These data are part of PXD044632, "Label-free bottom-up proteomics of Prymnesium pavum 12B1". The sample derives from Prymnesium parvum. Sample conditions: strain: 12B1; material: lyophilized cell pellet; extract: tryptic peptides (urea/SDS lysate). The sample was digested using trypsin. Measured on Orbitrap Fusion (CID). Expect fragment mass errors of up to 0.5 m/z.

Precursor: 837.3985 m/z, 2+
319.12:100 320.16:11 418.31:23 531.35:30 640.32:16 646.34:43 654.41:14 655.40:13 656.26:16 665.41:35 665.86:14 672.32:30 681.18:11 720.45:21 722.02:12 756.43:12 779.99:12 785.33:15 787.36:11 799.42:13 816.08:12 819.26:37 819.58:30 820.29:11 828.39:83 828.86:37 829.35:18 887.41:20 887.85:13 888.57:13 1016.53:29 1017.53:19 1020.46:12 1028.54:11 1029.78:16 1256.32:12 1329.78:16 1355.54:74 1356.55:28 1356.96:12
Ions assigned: 319.12 [y3 +SGR], 418.31 [y4 +V], 531.35 [y5 +L], 646.34 [y6 +D], 887.41 [y8 +QL], 1016.53 [y9 +E], 1329.78 [y12 +PSE], 665.41 [y12^2+], 787.36 [b7], 1028.54 [b9 +QL], 1256.32 [b11 +DL], 1355.54 [b12 +V], 640.32 [b6-18], 828.39 [precursor-18^2+], 1017.53 [y9 iso1], 1356.55 [b12 iso1]
First choice: [Acetyl]-TSNPSEEQLDLVSGR
Confidence in the match: confident, 99%
Calculated mass: 1672.7904 Da
Backbone bonds with an ion: 7 of 14
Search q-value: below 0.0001
Protein: Uncharacterized protein (AB1Y20_011352, A0AB34IML7)
Protein's organism: Prymnesium parvum
Order not fixed by the main ion series: T1-N3, P4-E6, Q8-L9, S13-R15